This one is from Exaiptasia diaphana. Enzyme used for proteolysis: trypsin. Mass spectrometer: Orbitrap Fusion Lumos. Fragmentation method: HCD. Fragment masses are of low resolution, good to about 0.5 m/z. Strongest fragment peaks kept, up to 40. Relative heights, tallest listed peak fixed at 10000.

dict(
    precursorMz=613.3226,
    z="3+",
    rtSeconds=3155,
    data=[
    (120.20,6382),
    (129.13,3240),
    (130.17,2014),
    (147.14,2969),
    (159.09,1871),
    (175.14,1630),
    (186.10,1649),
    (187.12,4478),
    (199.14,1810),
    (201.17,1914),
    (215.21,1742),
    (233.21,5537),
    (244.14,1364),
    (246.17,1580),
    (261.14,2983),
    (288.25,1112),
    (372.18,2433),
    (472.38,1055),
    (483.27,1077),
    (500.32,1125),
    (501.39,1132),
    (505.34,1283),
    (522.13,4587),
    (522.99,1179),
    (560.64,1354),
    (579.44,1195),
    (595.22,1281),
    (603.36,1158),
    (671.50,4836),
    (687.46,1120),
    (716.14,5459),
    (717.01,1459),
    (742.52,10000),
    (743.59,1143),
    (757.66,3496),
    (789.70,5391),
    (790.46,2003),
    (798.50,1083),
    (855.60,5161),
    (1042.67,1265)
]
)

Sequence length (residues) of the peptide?
16 residues.

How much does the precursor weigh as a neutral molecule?
Computed: 1836.946 Da. Method: (m/z − 1.00728) × 3.

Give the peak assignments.
147.14 -> y1, 246.17 -> y2, 798.50 -> y7, 1042.67 -> y9, 522.13 -> y9++, 579.44 -> y10++, 687.46 -> y12++, 716.14 -> y13++, 789.70 -> y14++, 261.14 -> b2, 129.13 -> y1-H2O, 233.21 -> a2, 120.20 -> immonium F

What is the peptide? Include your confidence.
FLM[Oxidation]GSEDPFRPISVVK (almost certain, 99%)

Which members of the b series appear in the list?
b2.

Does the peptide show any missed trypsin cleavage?
None.